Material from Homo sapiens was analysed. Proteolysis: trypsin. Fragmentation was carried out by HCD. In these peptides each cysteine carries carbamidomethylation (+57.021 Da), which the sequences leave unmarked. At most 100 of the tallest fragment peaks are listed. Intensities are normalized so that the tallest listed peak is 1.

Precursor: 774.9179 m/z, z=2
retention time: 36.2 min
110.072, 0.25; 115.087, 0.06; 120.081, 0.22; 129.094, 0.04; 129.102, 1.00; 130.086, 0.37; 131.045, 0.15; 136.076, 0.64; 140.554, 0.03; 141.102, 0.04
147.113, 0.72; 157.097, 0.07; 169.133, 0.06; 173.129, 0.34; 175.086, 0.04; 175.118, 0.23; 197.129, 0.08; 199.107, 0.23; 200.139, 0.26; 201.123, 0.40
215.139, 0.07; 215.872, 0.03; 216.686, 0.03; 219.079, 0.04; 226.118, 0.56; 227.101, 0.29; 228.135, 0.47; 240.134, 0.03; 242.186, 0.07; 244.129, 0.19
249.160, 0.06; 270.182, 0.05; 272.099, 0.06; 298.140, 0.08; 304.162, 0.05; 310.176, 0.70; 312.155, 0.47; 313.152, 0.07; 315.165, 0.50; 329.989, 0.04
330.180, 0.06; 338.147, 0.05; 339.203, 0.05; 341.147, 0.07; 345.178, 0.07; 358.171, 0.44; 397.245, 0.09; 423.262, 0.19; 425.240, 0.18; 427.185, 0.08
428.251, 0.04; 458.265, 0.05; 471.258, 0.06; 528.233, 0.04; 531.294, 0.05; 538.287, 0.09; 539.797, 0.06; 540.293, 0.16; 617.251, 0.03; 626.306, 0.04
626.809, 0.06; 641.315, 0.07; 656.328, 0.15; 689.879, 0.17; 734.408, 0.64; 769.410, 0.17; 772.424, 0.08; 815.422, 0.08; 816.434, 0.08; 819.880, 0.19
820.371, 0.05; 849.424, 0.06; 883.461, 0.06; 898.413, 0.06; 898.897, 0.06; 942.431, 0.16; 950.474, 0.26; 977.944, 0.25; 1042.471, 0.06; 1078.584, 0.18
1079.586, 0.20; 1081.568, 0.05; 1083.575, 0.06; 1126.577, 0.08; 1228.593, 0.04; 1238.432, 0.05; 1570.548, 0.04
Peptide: (carb)-SLNIKTDPVDIYK [99%]
Molecular formula: C69H113N17O23
Calculated monoisotopic mass: 1547.8195 Da
Error: +1.1 ppm
Share of listed intensity explained: 53%
Protein match: Ras GTPase-activating-like protein IQGAP1 (IQGAP1, P46940)
Residues: 1084-1096
Protein's organism: Homo sapiens
Neutral mass: 1547.821 Da
Stretches of unproven order: P8-V9
Peaks accounted for: [(129.102, "y1-18"), (130.086, "y1-17"), (131.045, "b1"), (136.076, "imm Y"), (147.113, "y1"), (226.118, "b2-18"), (244.129, "b2"), (310.176, "y2"), (312.155, "internal-DPV"), (330.180, "a3"), (341.147, "b3-17"), (345.178, "internal-KTD"), (358.171, "b3"), (423.262, "y3"), (425.240, "internal-PVDI"), (427.185, "internal-DPVD"), (458.265, "internal-IKTD"), (471.258, "b4"), (538.287, "y4"), (539.797, "y9^2"), (734.408, "y6"), (815.422, "b7"), (849.424, "y7"), (950.474, "y8"), (1078.584, "y9"), (1079.586, "y9+i"), (1126.577, "b10")]